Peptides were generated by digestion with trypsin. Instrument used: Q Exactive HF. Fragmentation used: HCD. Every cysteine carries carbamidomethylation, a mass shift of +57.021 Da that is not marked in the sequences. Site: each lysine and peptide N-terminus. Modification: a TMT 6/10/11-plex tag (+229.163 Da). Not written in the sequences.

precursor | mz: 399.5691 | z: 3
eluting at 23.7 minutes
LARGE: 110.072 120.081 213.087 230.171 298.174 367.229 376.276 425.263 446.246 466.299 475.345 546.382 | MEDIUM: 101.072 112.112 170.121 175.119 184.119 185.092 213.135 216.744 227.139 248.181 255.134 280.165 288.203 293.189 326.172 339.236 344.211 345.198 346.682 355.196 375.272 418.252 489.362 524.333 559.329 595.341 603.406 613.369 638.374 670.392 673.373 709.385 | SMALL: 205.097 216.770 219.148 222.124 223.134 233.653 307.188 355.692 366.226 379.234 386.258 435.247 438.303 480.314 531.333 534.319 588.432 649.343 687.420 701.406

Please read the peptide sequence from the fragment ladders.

Taking the precursor at m/z 399.5691 with its charge of 3+, we get a neutral mass of 1195.685 Da.

From a start of water plus a proton (19.018), the y ions read from the C-terminal end:
y1 175.119: +156.101 = R
y2 288.203: +113.084 = L/I
y3 425.263: +137.060 = H
y4 524.333: +99.070 = V
y5 638.374: +114.041 = N
Beyond the last y ion, up to the whole peptide (MH+): 558.32 = an unassigned stretch

b ladder, read from the N-terminal end, beginning with a proton (1.007):
b1 345.198: +344.191 = D with the terminal +229.16
b2 446.246: +101.048 = T
b3 559.329: +113.083 = L/I
b4 673.373: +114.044 = N

Peptide matched to the spectrum: DTINVHLR, computed mass 1195.688 Da. The steps do not tell L from I, so the letters chosen there are not shown by the ladders.

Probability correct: 99%
Annotated peaks:
  446.246 b2
  230.171 whole tag
  110.072 H immonium
  425.263 y3
  673.373 b4
  175.119 y1
  288.203 y2
  559.329 b3
  638.374 y5
  213.135 y3 2+
  345.198 b1
  524.333 y4
  418.252 a2
  531.333 a3